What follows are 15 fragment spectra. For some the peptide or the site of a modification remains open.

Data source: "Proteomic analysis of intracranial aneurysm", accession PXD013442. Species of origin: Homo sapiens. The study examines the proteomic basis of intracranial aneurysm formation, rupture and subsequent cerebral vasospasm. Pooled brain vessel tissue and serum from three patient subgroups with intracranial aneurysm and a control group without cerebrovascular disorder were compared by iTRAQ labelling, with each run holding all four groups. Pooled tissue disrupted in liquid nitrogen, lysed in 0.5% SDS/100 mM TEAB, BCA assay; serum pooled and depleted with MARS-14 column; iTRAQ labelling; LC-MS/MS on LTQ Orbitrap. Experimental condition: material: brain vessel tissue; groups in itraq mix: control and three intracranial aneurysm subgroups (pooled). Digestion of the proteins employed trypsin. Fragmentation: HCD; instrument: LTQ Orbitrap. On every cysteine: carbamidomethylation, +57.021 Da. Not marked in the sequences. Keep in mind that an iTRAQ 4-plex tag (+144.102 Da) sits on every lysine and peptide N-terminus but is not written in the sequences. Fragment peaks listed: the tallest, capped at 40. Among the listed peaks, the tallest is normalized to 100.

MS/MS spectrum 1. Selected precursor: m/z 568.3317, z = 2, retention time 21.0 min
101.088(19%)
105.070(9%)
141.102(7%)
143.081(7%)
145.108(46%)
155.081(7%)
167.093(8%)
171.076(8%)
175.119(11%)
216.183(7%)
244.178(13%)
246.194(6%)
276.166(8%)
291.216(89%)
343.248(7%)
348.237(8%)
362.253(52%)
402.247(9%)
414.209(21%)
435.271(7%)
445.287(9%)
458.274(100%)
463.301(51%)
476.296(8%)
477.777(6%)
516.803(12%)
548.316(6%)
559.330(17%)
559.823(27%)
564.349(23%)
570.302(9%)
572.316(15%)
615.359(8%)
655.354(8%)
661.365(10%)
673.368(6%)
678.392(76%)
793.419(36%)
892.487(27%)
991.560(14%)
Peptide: VVDNTTAK (0.99)
Explained intensity: 76%
Bonds covered: 7 of 7
Peak labels: intact tag (145.108); a1 (216.183); b1 (244.178); y1 (291.216); b2 (343.248); y2 (362.253); y3-H2O (445.287); b3 (458.274); y3 (463.301); parent-H2O 2+ (559.330); parent-NH3 2+ (559.823); y4 (564.349); b4 (572.316); b5-H2O (655.354); y5-NH3 (661.365); b5 (673.368); y5 (678.392); y6 (793.419); y7 (892.487)

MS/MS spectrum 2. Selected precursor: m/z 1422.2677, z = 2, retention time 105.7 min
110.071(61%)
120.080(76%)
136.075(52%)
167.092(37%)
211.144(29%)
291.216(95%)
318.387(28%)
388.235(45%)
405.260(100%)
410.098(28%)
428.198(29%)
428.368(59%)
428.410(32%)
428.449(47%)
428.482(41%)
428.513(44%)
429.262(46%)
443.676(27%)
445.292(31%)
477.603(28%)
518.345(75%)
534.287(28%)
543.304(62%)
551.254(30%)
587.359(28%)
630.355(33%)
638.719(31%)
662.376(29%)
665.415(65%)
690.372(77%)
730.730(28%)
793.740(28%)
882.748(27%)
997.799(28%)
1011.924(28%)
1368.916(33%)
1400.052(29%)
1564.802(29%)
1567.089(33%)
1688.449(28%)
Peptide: IGNNFMDGLKDGIILCEFINK (0.90)
Explained intensity: 40%
Bonds covered: 7 of 20
Species: Homo sapiens
Peak labels: immonium F (120.080); y1 (291.216); y2-NH3 (388.235); y2 (405.260); b3 (429.262); y3 (518.345); b4 (543.304); a5 (662.376); y4 (665.415); b5 (690.372)

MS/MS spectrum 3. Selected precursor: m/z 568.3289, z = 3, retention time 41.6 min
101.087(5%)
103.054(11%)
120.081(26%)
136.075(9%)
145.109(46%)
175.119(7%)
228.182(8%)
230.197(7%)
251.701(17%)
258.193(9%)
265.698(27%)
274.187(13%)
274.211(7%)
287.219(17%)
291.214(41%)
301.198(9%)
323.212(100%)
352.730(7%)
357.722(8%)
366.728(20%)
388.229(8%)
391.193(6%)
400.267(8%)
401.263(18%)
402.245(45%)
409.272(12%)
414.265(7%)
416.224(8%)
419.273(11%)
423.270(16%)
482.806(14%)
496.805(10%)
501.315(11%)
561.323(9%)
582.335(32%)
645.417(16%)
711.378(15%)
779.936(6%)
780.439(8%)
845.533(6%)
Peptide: LDEVKEQVAEVR (0.90)
Explained intensity: 13%
Bonds covered: 3 of 11
Species: Homo sapiens
Peak labels: intact tag (145.109); y1 (175.119); a1 (230.197); b1 (258.193); y2 (274.187)

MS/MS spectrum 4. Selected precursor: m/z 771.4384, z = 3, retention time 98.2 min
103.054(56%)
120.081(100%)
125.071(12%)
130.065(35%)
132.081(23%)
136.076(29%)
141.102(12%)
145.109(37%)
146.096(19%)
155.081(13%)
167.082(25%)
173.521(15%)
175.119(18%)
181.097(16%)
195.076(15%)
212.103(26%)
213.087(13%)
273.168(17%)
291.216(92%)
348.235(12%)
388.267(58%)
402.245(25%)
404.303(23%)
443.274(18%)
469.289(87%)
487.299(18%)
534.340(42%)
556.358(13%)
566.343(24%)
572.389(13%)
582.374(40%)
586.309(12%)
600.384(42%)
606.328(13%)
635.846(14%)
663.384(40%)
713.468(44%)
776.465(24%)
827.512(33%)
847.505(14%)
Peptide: QLTLLGGPTPNTGAALEFVLR (0.99)
Explained intensity: 53%
Bonds covered: 10 of 20
Species: Homo sapiens
Peak labels: immonium F (120.081); intact tag (145.109); GP internal (155.081); y1 (175.119); PN internal (212.103); b1 (273.168); b3-H2O (469.289); b3 (487.299); y4 (534.340); a4 (572.389); b4-H2O (582.374); b4 (600.384); y12-NH3 2+ (635.846); y5 (663.384); b5 (713.468); y6 (776.465); b7 (827.512); y7 (847.505)

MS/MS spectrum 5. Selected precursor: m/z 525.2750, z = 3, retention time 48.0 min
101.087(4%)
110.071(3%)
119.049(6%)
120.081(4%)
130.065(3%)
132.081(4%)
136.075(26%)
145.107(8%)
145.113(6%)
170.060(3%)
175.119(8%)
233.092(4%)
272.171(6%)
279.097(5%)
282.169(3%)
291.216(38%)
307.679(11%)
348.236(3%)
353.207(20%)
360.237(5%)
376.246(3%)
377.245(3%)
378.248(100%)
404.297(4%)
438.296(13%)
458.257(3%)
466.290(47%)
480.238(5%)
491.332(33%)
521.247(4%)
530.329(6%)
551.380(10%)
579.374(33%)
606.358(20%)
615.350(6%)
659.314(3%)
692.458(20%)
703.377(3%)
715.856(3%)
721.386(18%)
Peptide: LIEDTEDWRPR (0.90)
Explained intensity: 9%
Bonds covered: 4 of 10
Species: Homo sapiens
Peak labels: intact tag (145.107); y1 (175.119); y2 (272.171); y4 2+ (307.679); y7 2+ (480.238); b4 (615.350)

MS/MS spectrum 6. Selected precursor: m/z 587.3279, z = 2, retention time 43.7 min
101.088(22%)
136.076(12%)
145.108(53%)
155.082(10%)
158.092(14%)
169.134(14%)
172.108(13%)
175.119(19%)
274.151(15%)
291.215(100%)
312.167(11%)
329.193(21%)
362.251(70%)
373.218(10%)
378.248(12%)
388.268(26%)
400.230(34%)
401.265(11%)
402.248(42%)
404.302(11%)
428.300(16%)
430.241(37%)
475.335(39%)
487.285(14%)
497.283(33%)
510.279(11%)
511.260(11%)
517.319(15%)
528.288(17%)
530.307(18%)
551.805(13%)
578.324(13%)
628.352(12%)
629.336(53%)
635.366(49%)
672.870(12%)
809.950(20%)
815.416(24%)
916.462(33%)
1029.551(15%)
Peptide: ITWTQAPGR (0.99)
Explained intensity: 32%
Bonds covered: 7 of 8
Species: Homo sapiens
Peak labels: intact tag (145.108); y1-NH3 (158.092); y1 (175.119); y3-NH3 (312.167); y3 (329.193); y4 (400.230); y5-NH3 (511.260); y5 (528.288); parent-H2O 2+ (578.324); b4-H2O (628.352); y6 (629.336); y7 (815.416); y8 (916.462)

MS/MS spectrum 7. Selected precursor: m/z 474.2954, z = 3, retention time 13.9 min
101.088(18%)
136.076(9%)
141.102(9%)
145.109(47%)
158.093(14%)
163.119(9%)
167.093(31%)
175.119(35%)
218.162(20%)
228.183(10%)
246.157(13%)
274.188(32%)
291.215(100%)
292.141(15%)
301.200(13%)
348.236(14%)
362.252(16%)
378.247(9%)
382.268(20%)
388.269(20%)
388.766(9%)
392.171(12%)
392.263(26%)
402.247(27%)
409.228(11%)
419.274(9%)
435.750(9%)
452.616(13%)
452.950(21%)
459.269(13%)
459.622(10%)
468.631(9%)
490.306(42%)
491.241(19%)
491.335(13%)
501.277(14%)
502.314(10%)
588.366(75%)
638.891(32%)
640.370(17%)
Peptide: TPVSEKVTK (0.99)
Explained intensity: 49%
Bonds covered: 6 of 8
Species: Bos taurus
Peak labels: intact tag (145.109); a1 (218.162); b1 (246.157); y1-NH3 (274.188); y1 (291.215); y4 2+ (382.268); y2 (392.263); EK internal (402.247); y6 2+ (490.306); y3 (491.335); y8 2+ (588.366)

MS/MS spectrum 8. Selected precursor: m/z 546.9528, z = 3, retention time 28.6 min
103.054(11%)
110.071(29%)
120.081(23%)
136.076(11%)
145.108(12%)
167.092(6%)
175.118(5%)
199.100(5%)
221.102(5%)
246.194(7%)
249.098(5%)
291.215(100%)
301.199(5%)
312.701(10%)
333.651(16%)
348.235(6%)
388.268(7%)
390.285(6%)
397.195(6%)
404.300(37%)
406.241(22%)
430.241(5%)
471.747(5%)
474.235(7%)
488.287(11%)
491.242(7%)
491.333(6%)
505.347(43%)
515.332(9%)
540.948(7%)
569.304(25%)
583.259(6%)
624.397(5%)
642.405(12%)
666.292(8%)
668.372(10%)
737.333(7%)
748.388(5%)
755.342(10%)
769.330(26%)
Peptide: MTNYDVEHTIK (0.99)
Explained intensity: 55%
Bonds covered: 6 of 10
Species: Homo sapiens
Peak labels: immonium H (110.071); immonium Y (136.076); intact tag (145.108); y1 (291.215); y4-H2O 2+ (312.701); y2 (404.300); b3 (491.242); y3 (505.347); parent-H2O 3+ (540.948); y4-H2O (624.397); y4 (642.405); b5 (769.330)

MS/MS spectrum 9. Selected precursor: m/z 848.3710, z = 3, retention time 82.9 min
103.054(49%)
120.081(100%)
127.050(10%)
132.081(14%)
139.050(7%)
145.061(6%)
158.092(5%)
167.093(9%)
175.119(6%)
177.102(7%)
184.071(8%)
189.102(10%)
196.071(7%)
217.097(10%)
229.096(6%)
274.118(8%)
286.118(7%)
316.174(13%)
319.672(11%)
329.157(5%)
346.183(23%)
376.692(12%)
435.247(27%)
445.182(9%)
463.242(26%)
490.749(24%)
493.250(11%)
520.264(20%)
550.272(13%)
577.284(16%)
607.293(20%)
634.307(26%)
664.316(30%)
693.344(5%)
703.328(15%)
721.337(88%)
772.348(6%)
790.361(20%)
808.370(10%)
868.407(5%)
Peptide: GGGFGGGSSFGGGSGFSGGGFGGGGFGGGR (0.90)
Explained intensity: 71%
Bonds covered: 14 of 29
Species: Homo sapiens
Peak labels: immonium F (120.081); GS-H2O internal (127.050); GS internal (145.061); y1-NH3 (158.092); y1 (175.119); b3 (316.174); y4-NH3 (329.157); y4 (346.183); a4 (435.247); b4 (463.242); y5 (493.250); b5 (520.264); y6 (550.272); b6 (577.284); y7 (607.293); b7 (634.307); y8 (664.316); a8 (693.344); b8-H2O (703.328); b8 (721.337); b9-H2O (790.361); b9 (808.370); y10 (868.407)

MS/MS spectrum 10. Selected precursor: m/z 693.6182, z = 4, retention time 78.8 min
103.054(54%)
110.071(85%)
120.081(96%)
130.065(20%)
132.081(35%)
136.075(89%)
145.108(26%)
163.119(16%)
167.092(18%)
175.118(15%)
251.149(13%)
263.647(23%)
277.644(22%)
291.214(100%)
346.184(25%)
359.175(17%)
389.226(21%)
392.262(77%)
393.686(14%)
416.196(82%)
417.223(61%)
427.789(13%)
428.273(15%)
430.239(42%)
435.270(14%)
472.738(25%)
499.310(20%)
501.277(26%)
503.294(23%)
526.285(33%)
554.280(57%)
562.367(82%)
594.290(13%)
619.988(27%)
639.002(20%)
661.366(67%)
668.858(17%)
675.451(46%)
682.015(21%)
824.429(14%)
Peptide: SNAHYNLQNAFNLAEQHLGLTK (0.90)
Explained intensity: 64%
Bonds covered: 10 of 21
Species: Homo sapiens
Peak labels: immonium H (110.071); immonium F (120.081); immonium Y (136.075); intact tag (145.108); HL internal (251.149); b4 2+ (277.644); y1 (291.214); b2 (346.184); b5 2+ (359.175); a3 (389.226); y2 (392.262); b6 2+ (416.196); b3 (417.223); b7 2+ (472.738); a4 (526.285); b4 (554.280); y4 (562.367); y5 (675.451)

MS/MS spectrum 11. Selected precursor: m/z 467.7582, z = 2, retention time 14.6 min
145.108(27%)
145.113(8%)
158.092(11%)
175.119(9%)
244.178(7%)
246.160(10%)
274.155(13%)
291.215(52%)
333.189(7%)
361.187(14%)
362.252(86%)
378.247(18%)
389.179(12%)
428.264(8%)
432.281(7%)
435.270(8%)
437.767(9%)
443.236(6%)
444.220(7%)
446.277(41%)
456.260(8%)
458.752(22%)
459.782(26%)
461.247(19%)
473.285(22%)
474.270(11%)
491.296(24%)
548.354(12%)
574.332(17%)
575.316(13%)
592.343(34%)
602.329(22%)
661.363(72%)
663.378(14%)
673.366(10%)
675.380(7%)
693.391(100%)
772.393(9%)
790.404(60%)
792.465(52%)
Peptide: ESIQASR (0.99)
Explained intensity: 36%
Bonds covered: 6 of 6
Peak labels: intact tag (145.108); y1-NH3 (158.092); y1 (175.119); a1 (246.160); b1 (274.155); y3 (333.189); b2 (361.187); y4-H2O (443.236); y4-NH3 (444.220); a3 (446.277); b3-H2O (456.260); parent-H2O 2+ (458.752); y4 (461.247); b3 (474.270); y5 (574.332); b4 (602.329); y6 (661.363); b5 (673.366)

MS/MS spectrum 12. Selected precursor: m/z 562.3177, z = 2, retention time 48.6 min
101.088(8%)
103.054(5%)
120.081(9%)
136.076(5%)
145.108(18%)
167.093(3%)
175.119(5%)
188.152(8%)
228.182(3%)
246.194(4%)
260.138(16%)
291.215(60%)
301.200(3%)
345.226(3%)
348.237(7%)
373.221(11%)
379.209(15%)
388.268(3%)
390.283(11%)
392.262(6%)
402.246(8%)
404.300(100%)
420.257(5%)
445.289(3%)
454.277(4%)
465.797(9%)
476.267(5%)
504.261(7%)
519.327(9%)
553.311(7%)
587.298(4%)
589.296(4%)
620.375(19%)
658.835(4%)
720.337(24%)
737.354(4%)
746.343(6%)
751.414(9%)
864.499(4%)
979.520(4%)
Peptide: DLMTDLK (0.99)
Explained intensity: 67%
Bonds covered: 6 of 6
Species: Homo sapiens
Peak labels: intact tag (145.108); b1 (260.138); y1 (291.215); a2 (345.226); b2 (373.221); y2 (404.300); a3 (476.267); b3 (504.261); y3 (519.327); parent-H2O 2+ (553.311); b4-H2O (587.298); y4 (620.375); b5 (720.337); y5 (751.414); y6 (864.499)

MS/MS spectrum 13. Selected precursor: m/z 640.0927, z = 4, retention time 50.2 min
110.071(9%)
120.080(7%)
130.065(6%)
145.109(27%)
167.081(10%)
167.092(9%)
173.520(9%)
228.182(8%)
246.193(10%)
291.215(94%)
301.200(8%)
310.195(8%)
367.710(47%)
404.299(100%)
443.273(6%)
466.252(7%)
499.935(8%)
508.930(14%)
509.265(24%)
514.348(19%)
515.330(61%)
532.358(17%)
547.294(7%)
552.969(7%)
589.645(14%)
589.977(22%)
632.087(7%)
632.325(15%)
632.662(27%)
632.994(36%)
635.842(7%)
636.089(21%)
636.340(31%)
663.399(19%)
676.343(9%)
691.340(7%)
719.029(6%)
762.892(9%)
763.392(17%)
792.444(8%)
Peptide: AMKDEEKMELQEMQLK (0.50); or AMKDEEKMEIQEMQLK (0.50)
Mass alone cannot separate the I and L versions.
Peak labels for the first candidate: intact tag (145.109); y1 (291.215); b3 2+ (310.195); b4 2+ (367.710); y2 (404.299); b9 3+ (508.930); b9 3+ 13C (509.265); y3-H2O (514.348); y3-NH3 (515.330); y3 (532.358); b12 3+ (632.325); b12 3+ 13C (632.662); b12 3+ 13C2 (632.994); parent-NH3 4+ (635.842); parent-NH3 4+ 13C (636.089); parent-NH3 4+ 13C2 (636.340); y4 (663.399); b9 2+ (762.892); b9 2+ 13C (763.392); y5 (792.444)

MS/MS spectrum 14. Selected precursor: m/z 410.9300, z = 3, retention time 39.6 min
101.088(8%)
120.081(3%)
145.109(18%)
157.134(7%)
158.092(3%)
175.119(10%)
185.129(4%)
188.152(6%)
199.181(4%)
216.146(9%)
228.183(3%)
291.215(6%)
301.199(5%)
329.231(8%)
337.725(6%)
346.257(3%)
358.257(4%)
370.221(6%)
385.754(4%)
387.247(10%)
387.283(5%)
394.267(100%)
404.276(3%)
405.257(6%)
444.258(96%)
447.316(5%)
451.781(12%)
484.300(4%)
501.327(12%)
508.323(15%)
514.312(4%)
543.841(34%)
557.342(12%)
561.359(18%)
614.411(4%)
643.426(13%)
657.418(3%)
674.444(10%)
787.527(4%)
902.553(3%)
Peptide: ALDLINKR (0.99)
Explained intensity: 73%
Bonds covered: 7 of 7
Species: Homo sapiens
Peak labels: intact tag (145.109); y1-NH3 (158.092); y1 (175.119); a1 (188.152); b1 (216.146); b2 (329.231); y4 2+ (337.725); y5-NH3 2+ (385.754); NK internal (387.247); y5 2+ (394.267); parent-NH3 3+ (405.257); b3 (444.258); y2 (447.316); y6 2+ (451.781); y7 2+ (508.323); b4 (557.342); y3 (561.359); y4-NH3 (657.418); y4 (674.444); y5 (787.527); y6 (902.553)

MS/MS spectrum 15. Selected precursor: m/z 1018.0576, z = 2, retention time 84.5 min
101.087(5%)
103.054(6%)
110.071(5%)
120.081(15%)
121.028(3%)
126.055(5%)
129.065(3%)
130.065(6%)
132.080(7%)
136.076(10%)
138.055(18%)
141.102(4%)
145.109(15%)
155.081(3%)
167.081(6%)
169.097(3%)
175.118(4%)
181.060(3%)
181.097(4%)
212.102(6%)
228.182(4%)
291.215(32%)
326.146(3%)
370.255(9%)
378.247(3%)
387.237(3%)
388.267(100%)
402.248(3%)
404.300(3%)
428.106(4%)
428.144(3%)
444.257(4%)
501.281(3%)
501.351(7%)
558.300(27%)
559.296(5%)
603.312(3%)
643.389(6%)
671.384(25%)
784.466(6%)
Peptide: IEGNLIFDPNNYLPK (0.99)
Explained intensity: 70%
Bonds covered: 8 of 14
Species: Homo sapiens
Peak labels: immonium F (120.081); immonium Y (136.076); intact tag (145.109); PN internal (212.102); y1 (291.215); PNN internal (326.146); y2-H2O (370.255); b2 (387.237); y2 (388.267); b3 (444.257); y3 (501.351); b4 (558.300); a5 (643.389); b5 (671.384); b6 (784.466)